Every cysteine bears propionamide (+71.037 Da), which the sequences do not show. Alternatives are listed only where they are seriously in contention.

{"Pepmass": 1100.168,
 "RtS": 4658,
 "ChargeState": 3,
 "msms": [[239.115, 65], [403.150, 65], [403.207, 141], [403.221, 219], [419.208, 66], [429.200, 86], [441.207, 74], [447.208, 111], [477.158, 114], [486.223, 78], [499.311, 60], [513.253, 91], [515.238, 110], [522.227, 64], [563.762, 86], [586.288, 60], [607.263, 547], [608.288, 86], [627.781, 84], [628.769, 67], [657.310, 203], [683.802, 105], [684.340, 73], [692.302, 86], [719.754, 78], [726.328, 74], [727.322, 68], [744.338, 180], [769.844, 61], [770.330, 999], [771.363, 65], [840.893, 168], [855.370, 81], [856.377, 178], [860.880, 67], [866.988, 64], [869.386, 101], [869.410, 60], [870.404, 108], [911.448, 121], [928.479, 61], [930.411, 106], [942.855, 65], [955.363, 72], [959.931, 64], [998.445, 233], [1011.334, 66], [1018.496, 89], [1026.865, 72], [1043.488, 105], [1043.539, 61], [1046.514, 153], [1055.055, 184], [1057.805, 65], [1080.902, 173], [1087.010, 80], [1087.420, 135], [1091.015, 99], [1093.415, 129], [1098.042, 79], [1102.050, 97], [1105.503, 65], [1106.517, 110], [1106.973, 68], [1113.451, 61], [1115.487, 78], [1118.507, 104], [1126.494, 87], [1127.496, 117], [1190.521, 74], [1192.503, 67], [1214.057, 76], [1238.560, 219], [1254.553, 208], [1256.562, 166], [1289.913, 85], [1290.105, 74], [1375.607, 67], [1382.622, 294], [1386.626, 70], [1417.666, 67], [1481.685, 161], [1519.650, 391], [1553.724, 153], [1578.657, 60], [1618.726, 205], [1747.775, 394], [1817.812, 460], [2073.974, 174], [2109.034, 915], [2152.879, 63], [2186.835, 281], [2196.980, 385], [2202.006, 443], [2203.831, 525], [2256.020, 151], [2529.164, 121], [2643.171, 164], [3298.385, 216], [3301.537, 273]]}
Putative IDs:
* VAEDLESEGLM(ox)AEEVQAVQQQEVYGMM(ox)PR - low, 60%
* VAEDLESEGLM(ox)AEEVQAVQQQEVYGM(ox)MPR - low, 40%
Source protein: Spectrin alpha chain, non-erythrocytic 1 (SPTAN1, Q13813)
Measured neutral mass: 3297.482 Da
Explained peaks, assuming the first: 419.21 [y(3)], 607.26 [y(5)], 770.33 [y(6)], 869.41 [y(7)], 998.45 [y(8)], 1126.49 [y(9)], 563.76 [y(9)^2], 1254.55 [y(10)], 627.78 [y(10)^2], 1382.62 [y(11)], 1481.69 [y(12)], 840.89 [y(14)^2], 2256.02 [y(19)], 657.31 [b(6)], 744.34 [b(7)], 930.41 [b(9)], 1043.49 [b(10)], 1190.52 [b(11)], 1519.65 [b(14)], 1618.73 [b(15)], 1817.81 [b(17)], 2529.16 [b(23)], 726.33 [b(7)-H2O], 855.37 [b(8)-H2O], 429.20 [AEDL internal], 486.22 [EEVQ internal], 1127.50 [y(9)+i]

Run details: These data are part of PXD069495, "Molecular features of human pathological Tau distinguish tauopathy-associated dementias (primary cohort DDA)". The sample was sourced from Homo sapiens. The sample: material: cerebral cortex; clinical group: chronic traumatic encephalopathy; extract: sarkosyl-insoluble fraction. The digesting enzyme was trypsin. Acquisition was done on timsTOF Pro.